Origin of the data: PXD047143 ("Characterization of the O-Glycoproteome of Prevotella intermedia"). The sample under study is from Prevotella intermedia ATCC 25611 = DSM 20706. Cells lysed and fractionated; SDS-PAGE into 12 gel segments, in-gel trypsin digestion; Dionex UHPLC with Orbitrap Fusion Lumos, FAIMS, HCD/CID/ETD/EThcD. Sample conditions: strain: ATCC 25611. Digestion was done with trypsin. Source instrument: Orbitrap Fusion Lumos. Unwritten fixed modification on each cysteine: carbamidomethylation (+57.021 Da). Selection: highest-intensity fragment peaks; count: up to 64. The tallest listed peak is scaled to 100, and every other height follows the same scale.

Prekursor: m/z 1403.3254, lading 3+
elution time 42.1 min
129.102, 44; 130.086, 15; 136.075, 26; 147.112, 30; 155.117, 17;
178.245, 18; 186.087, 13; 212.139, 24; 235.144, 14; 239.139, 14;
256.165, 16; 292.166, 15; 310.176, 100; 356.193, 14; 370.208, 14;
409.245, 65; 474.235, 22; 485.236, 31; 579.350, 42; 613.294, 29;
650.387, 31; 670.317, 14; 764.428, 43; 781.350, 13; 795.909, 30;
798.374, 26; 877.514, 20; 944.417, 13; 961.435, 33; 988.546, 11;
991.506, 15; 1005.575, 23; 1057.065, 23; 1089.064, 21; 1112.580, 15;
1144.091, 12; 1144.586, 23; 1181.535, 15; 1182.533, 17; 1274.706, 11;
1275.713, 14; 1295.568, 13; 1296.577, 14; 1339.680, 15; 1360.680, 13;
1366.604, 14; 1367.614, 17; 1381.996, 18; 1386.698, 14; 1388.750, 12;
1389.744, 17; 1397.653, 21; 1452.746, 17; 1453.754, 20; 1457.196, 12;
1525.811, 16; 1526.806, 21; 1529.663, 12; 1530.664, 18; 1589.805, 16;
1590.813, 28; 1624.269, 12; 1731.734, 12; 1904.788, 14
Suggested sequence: unidentified
Precursor neutral mass: 4206.954 Da